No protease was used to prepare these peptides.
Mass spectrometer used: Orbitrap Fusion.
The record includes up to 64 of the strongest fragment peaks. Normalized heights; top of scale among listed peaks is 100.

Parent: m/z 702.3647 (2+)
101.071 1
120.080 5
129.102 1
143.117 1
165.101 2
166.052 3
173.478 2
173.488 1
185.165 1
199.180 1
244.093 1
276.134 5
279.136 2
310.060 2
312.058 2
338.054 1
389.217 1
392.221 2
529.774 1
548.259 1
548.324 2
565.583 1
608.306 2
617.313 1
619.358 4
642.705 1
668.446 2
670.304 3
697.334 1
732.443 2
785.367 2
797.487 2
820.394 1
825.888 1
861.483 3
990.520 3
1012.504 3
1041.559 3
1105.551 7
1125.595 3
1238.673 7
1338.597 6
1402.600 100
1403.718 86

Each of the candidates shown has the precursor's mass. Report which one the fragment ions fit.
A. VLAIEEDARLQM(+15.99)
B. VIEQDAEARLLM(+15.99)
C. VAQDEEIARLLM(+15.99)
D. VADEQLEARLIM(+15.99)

Candidate C, VAQDEEIARLLM(+15.99).

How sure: 99%
Identified fragments: y1 (166.052) | y2 (279.136) | y3 (392.221) | y4 (548.324) | y5 (619.358) | y6 (732.443) | y7 (861.483) | y8 (990.520) | y9 (1105.551) | y10(2+) (617.313) | b7 (785.367) | b9 (1012.504) | b10 (1125.595) | b11 (1238.673) | y6-CH4SO (668.446) | y7-CH4SO (797.487) | y9-CH4SO (1041.559) | y10-H2O(2+) (608.306) | a2 (143.117) | precursor (1403.718) | immonium Q (101.071)